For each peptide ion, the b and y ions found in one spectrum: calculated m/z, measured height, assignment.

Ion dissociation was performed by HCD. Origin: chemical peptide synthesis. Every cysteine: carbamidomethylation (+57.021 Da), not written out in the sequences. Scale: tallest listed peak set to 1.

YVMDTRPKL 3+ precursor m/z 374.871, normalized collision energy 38
132.1019|0.370 [y1],
260.1969|0.110 [y2],
263.1390|0.030 [b2],
307.7029|0.050 [y5^2],
357.2496|0.230 [y3],
365.2163|0.040 [y6^2],
513.3508|0.060 [y4],
614.3984|1.000 [y5],
729.4254|0.740 [y6],
860.4658|0.180 [y7]

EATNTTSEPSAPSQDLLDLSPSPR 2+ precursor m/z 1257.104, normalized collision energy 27
175.1190|0.020 [y1],
201.0870|0.010 [b2],
272.1717|0.110 [y2],
302.1347|0.030 [b3],
359.2037|0.020 [y3],
416.1776|0.050 [b4],
456.2565|0.610 [y4],
517.2253|0.130 [b5],
543.2885|0.580 [y5],
618.2729|0.090 [b6],
656.3726|0.250 [y6],
705.3050|0.060 [b7],
712.8726|0.020 [y13^2],
771.3995|0.220 [y7],
834.3476|0.310 [b8],
840.4336|0.170 [y16^2],
884.4836|0.080 [y8],
904.9549|0.020 [y17^2],
931.4003|0.020 [b9],
997.5677|0.080 [y9],
998.9948|0.020 [y19^2],
1018.4324|0.040 [b10],
1049.5186|0.020 [y20^2],
1089.4695|0.140 [b11],
1106.5400|0.020 [y21^2],
1112.5946|0.070 [y10],
1157.0638|0.020 [y22^2],
1240.6532|0.040 [y11],
1327.6852|0.030 [y12],
1424.7380|0.800 [y13],
1495.7751|0.110 [y14],
1582.8071|0.050 [y15],
1679.8599|1.000 [y16],
1742.8079|0.010 [b17],
1808.9025|0.070 [y17],
1895.9346|0.090 [y18],
1970.9189|0.010 [b19],
1996.9822|0.040 [y19]

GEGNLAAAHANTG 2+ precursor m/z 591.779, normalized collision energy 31
177.0870|0.130 [y2],
187.0713|0.340 [b2],
244.0928|0.100 [b3],
291.1299|0.020 [y3],
358.1357|0.170 [b4],
362.1670|0.020 [y4],
413.2143|0.020 [y9^2],
471.2198|0.180 [b5],
499.2259|0.230 [y5],
542.2569|0.040 [b6],
554.2625|0.020 [b12^2],
570.2631|0.250 [y6],
613.2940|0.030 [b7],
641.3002|0.530 [y7],
712.3373|1.000 [y8],
821.3900|0.020 [b9],
825.4213|0.270 [y9],
892.4272|0.020 [b10],
939.4643|0.030 [y10],
996.4857|0.210 [y11],
1006.4701|0.040 [b11]

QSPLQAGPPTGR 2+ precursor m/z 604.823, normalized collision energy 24
216.0979|0.140 [b2],
232.1404|0.020 [y2],
333.1881|0.010 [y3],
392.2090|0.030 [y8^2],
426.2347|0.070 [b4],
430.2408|0.040 [y4],
497.2774|1.000 [y10^2],
527.2936|0.310 [y5],
540.7935|0.060 [y11^2],
554.2933|0.050 [b5],
584.3151|0.570 [y6],
625.3304|0.060 [b6],
655.3522|0.460 [y7],
682.3519|0.040 [b7],
783.4108|0.160 [y8],
896.4948|0.040 [y9],
993.5476|0.320 [y10],
1080.5796|0.020 [y11]

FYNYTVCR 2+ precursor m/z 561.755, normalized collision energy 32
175.1190|0.140 [y1],
311.1390|0.180 [b2],
335.1496|0.070 [y2],
425.1819|0.090 [b3],
434.2180|0.140 [y3],
535.2657|0.370 [y4],
698.3290|0.370 [y5],
812.3719|1.000 [y6],
975.4353|0.160 [y7]

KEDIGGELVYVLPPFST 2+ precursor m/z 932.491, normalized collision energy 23
451.2187|0.040 [y4],
548.2715|1.000 [y5],
602.3164|0.010 [b11^2],
661.3555|0.130 [y6],
707.3848|0.020 [b13^2],
729.3414|0.020 [b7],
760.4240|0.010 [y7],
829.4454|0.030 [b15^2],
842.4254|0.020 [b8],
872.9614|0.030 [b16^2],
923.4873|0.060 [y8],
941.4938|0.090 [b9],
1104.5571|0.030 [b10],
1203.6256|0.100 [b11],
1316.7096|0.390 [b12],
1413.7625|0.010 [b13]

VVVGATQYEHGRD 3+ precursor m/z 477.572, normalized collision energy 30
134.0448|0.090 [y1],
199.1441|0.540 [b2],
290.1459|0.020 [y2],
298.2125|0.030 [b3],
347.1674|0.160 [y3],
388.6697|0.030 [y6^2],
452.6990|0.060 [y7^2],
484.2263|0.210 [y4],
503.2229|0.270 [y8^2],
538.7414|0.180 [y9^2],
567.2521|0.700 [y10^2],
613.2689|0.180 [y5],
616.7864|1.000 [y11^2],
666.3206|0.090 [y12^2],
776.3322|0.330 [y6],
904.3907|0.170 [y7],
1005.4385|0.090 [y8],
1133.4971|0.070 [y10]

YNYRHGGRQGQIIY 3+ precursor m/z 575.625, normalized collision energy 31
182.0812|0.424 [y1],
278.1135|0.024 [b2],
295.1652|0.106 [y2],
566.7734|0.047 [b9^2],
595.2841|0.035 [b10^2],
659.3134|1.000 [b11^2],
715.8555|0.965 [b12^2],
724.3813|0.047 [y12^2],
772.3975|0.353 [b13^2],
781.4028|0.035 [y13^2]